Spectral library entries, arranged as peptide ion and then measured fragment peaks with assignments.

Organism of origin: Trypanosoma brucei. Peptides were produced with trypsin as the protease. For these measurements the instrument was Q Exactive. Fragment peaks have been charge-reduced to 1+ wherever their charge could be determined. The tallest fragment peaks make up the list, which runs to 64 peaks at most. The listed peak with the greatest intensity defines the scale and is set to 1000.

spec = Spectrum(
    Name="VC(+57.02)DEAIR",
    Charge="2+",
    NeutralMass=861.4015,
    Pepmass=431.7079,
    Mz=np.array([101.072, 102.055, 104.053, 110.072, 115.087, 116.071, 117.103, 120.081, 129.103, 130.087, 133.043, 136.076, 143.118, 147.113, 155.118, 157.097, 157.133, 158.092, 171.113, 173.129, 175.119, 187.144, 199.108, 201.123, 203.121, 208.953, 215.139, 226.119, 232.112, 235.144, 240.134, 243.080, 245.077, 258.145, 260.107, 271.174, 276.066, 288.203, 299.664, 316.114, 343.209, 359.240, 373.208, 405.109, 460.288, 470.272, 476.145, 488.283, 503.240, 547.319, 586.287, 598.320, 603.310, 631.344, 638.339, 663.323, 707.351, 745.326, 746.319, 747.344, 762.384, 763.341, 860.469, 903.435]),
    y=np.array([33, 55, 29, 95, 27, 25, 247, 27, 319, 65, 73, 272, 83, 98, 87, 27, 29, 37, 26, 55, 298, 28, 29, 28, 71, 46, 26, 56, 65, 175, 25, 77, 24, 31, 69, 60, 57, 62, 40, 57, 30, 148, 180, 31, 28, 38, 42, 369, 24, 24, 24, 111, 776, 94, 34, 31, 27, 55, 29, 28, 26, 1000, 45, 31]),
    ann=["", "Imm-E", "", "", "", "", "", "", "", "", "Imm-C(cam)", "", "", "", "", "", "", "y1-17", "", "", "y1", "", "", "", "", "", "", "", "a2", "", "", "", "int. DE", "", "b2", "y2-17", "int. C(+57.02)D", "y2", "", "int. DEA", "", "y3", "", "int. C(+57.02)DE", "", "y4-18", "int. C(+57.02)DEA", "y4", "", "", "y5-17", "", "y5", "", "", "", "", "y6-18", "y6-17", "", "", "y6", "", ""]
)
Confidence: very strong, 99%

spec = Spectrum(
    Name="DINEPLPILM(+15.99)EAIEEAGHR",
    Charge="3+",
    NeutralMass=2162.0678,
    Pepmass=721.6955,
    Mz=np.array([101.071, 102.055, 110.072, 120.081, 129.103, 133.086, 136.076, 143.082, 175.120, 183.149, 186.088, 187.108, 188.103, 199.181, 200.140, 201.124, 211.145, 215.103, 216.098, 217.134, 219.113, 226.083, 226.118, 227.175, 228.135, 229.119, 244.093, 245.129, 272.172, 286.140, 324.228, 343.161, 373.190, 376.115, 410.240, 440.235, 452.216, 471.261, 569.276, 641.451, 690.331, 698.323, 707.917, 745.373, 776.430, 800.430, 811.397, 816.410, 834.468, 873.430, 879.411, 882.439, 933.547, 1011.487, 1020.503, 1101.644, 1119.567, 1217.688, 1271.603, 1329.750, 1417.740, 1442.848, 1481.744, 1691.880]),
    y=np.array([70, 61, 62, 538, 116, 116, 220, 54, 143, 229, 60, 141, 72, 115, 93, 567, 173, 160, 148, 76, 54, 112, 85, 60, 69, 172, 210, 59, 60, 133, 63, 149, 128, 91, 74, 68, 53, 68, 57, 52, 73, 104, 58, 372, 78, 139, 63, 77, 147, 297, 60, 91, 138, 102, 234, 187, 65, 104, 58, 132, 193, 453, 1000, 338]),
    ann=["", "Imm-E", "Imm-H", "", "", "", "", "", "y1", "", "", "", "", "", "", "a2", "", "", "", "", "", "", "", "", "", "b2", "", "", "", "", "int. LPI", "b3", "", "", "", "y4", "", "int. PILM(+15.99)", "y5", "", "", "y6", "", "", "", "", "y7", "", "", "", "", "y8", "", "y9", "", "", "", "", "y11", "", "y13-64", "", "y13", "y15"]
)
Confidence: very strong, 99%

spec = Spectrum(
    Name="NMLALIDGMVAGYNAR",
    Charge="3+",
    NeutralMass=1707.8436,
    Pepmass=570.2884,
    Mz=np.array([101.072, 104.053, 110.072, 114.092, 115.088, 120.081, 125.096, 129.102, 130.087, 133.086, 136.076, 143.118, 147.114, 153.066, 157.134, 158.092, 170.093, 171.113, 173.129, 175.119, 178.054, 185.129, 186.088, 199.181, 201.124, 209.165, 217.137, 218.096, 227.176, 228.160, 229.117, 246.091, 246.156, 286.141, 309.715, 313.285, 326.145, 341.245, 343.172, 359.176, 360.201, 364.309, 386.515, 406.173, 430.211, 468.232, 470.200, 472.971, 523.265, 534.768, 543.298, 554.944, 563.257, 580.286, 651.322, 656.384, 695.371, 698.324, 750.392, 811.400, 828.424, 938.447, 1053.468]),
    y=np.array([31, 237, 32, 49, 15, 80, 11, 49, 11, 16, 130, 55, 28, 34, 133, 24, 152, 20, 13, 138, 18, 63, 13, 41, 14, 11, 13, 159, 22, 30, 12, 127, 25, 14, 12, 40, 11, 25, 22, 165, 43, 11, 14, 20, 111, 22, 16, 11, 141, 25, 80, 19, 13, 850, 1000, 19, 15, 15, 303, 27, 21, 74, 73]),
    ann=["", "Imm-M", "", "", "", "", "", "", "", "", "Imm-Y", "int. VA-28", "", "", "int. LA-28", "y1-17", "", "int. VA", "", "y1", "", "int. LA", "int. NA", "int. LI-28", "int. ID-28", "", "", "a2", "int. LI", "", "int. ID", "b2", "y2", "int. IDG", "", "", "", "", "y3-17", "b3", "y3", "", "", "int. AGYN", "b4", "", "", "", "y4", "", "b5", "", "y5-17", "y5", "y6", "b6", "", "", "y7", "b8-17", "b8", "y9", "y10"]
)
Confidence: very strong, 99%

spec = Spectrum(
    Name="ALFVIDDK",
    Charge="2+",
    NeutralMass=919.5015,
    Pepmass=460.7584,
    Mz=np.array([102.056, 103.039, 110.072, 120.081, 129.103, 130.087, 133.086, 136.076, 140.143, 147.113, 157.134, 173.128, 175.087, 175.120, 183.150, 185.092, 185.129, 185.164, 201.123, 213.160, 219.150, 225.043, 226.042, 226.118, 229.118, 233.165, 239.094, 244.129, 244.166, 245.113, 247.144, 251.167, 258.172, 261.160, 262.140, 283.144, 287.175, 299.061, 300.063, 332.196, 344.146, 359.155, 360.229, 377.167, 414.285, 443.212, 450.543, 472.242, 475.255, 476.275, 490.251, 589.322, 623.350, 643.330, 655.370, 710.384, 736.388, 807.434]),
    y=np.array([16, 16, 26, 891, 190, 58, 35, 131, 29, 195, 1000, 18, 19, 51, 20, 24, 301, 50, 21, 21, 323, 17, 18, 23, 19, 39, 20, 43, 69, 18, 226, 26, 27, 41, 508, 24, 29, 12, 19, 59, 69, 22, 30, 363, 12, 24, 21, 30, 10, 10, 549, 335, 29, 41, 16, 68, 680, 46]),
    ann=["", "", "", "Imm-F", "y1-18", "y1-17", "", "", "", "y1", "a2", "", "", "", "", "", "b2", "int. VI-28", "int. ID-28", "int. VI", "int. FV-28", "", "", "", "int. ID", "int. LF-28", "", "y2-18", "", "y2-17", "int. FV", "", "", "int. LF", "y2", "", "", "", "", "b3", "int. IDD", "y3-18", "int. LFV", "y3", "", "int. VIDD", "", "y4-18", "int. FVID", "", "y4", "y5", "", "", "", "", "y6", ""]
)
Confidence: very strong, 99%